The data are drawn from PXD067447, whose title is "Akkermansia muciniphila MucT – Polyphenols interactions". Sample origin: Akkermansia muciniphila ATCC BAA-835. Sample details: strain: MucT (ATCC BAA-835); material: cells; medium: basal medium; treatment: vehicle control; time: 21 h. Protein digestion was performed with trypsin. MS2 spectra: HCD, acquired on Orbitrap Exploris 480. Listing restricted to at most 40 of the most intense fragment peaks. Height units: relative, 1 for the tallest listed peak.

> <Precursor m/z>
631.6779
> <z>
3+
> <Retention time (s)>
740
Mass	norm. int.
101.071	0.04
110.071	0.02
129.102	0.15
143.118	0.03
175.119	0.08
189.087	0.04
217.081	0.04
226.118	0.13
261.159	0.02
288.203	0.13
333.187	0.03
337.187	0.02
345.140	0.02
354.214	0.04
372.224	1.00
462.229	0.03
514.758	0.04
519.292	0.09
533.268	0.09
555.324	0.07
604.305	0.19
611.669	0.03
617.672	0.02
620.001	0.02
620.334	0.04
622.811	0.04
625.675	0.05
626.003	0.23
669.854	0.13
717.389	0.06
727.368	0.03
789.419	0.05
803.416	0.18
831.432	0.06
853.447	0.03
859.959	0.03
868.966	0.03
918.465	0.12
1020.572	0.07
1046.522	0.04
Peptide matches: {"AVLRDHSHYLRQELR": "90%"}
Modifications: none
Chemical formula: C82H133N29O23
Calculated mass: 1892.0129 Da
Intensity explained: 30%
Bonds covered: 4 of 14
Organism: Akkermansia muciniphila
Measured neutral mass: 1892.012 Da
Peak assignments: 101.071 imm. Q, 110.071 imm. H, 143.118 a2, 175.119 y1, 288.203 y2, 555.324 b5, 625.675 parent-H2O+++, 626.003 parent-NH3+++, 669.854 y10++, 727.368 y11++, 803.416 b13++, 853.447 y13-NH3++, 859.959 b14++
Probable co-eluting peptide: SEQSNLAAETGR (2+, m/z 631.80): 217.081 b2, 333.187 y3, 345.140 b3, 462.229 y4, 533.268 y5, 604.305 y6, 717.389 y7, 831.432 y8, 918.465 y9, 1046.522 y10